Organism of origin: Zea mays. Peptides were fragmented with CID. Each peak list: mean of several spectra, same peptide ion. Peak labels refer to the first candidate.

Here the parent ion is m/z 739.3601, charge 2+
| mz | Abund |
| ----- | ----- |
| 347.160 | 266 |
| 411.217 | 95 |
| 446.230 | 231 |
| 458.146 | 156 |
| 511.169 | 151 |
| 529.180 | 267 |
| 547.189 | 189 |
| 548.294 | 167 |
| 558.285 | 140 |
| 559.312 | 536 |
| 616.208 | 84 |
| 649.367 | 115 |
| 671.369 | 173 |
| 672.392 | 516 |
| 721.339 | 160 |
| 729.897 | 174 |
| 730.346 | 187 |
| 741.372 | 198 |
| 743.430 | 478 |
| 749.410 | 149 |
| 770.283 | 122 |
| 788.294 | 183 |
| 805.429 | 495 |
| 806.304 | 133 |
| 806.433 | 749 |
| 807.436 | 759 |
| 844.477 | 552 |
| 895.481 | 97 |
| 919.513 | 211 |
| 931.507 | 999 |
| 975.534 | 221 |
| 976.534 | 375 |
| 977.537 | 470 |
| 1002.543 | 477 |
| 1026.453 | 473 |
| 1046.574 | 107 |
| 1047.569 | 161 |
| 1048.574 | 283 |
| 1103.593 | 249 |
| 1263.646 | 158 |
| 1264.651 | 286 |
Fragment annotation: 347.160 y3; 446.230 y4; 458.146 b5-H2O; 529.180 b6-H2O; 547.189 b6; 559.312 y5; 616.208 b7-H2O; 672.392 y6; 730.346 precursor-H2O++; 743.430 y7; 788.294 b9-H2O; 806.304 b9; 844.477 y8; 931.507 y9; 1002.543 y10; 1103.593 y11
Matches: {"DDGSTASTAILVGDR": 0.99}
Modifications: none
Elemental formula: C59H100N18O26
Calculated monoisotopic mass: 1476.7056 Da
Backbone bonds with an ion: 9 of 14
Residues the ladder does not order: D1-S4, G13-R15